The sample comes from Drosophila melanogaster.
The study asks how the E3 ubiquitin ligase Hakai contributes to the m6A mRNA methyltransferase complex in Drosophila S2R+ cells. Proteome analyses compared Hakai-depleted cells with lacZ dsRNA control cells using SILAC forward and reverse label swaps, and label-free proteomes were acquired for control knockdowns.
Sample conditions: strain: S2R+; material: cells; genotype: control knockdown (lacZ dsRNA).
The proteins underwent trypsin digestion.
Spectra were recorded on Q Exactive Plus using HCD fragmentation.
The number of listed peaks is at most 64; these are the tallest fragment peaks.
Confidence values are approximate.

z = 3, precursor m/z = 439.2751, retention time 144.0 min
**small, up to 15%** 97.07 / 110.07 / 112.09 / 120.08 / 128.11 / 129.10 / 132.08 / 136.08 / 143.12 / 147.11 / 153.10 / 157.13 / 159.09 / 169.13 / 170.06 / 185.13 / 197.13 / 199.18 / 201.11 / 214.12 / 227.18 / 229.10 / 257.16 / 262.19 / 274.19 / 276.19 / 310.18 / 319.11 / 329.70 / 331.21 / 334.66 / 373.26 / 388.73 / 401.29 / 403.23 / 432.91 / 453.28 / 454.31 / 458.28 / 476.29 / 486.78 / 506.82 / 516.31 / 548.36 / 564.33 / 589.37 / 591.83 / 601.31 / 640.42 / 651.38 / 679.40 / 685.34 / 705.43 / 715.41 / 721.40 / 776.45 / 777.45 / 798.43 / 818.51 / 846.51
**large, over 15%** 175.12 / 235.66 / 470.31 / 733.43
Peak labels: y1 +R = 175.12, y2 +V = 274.19, y3 +V = 373.26, y4 +P = 470.31, y4++ = 235.66, y6 +GI = 640.42, b4 = 476.29, b5 +L = 589.37, b7 +SG = 733.43, b8 +I = 846.51, y2-NH3 = 257.16, y4-NH3 = 453.28, b4-H2O = 458.28, b6-H2O++ = 329.70, b7-H2O = 715.41, a7 = 705.43, a8 = 818.51, int(PV-CO) = 169.13, int(PV) = 197.13, imm(R-NH3) = 112.09, imm(F) = 120.08
Best hit: KVFTLSGIPVVR
Estimated probability: 99%
Chemical formula: C62H106N16O15; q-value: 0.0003; Protein: Serine/threonine-protein kinase CG17528 (CG17528, Q7PLI7); Order not fixed by the main ion series: K1-T4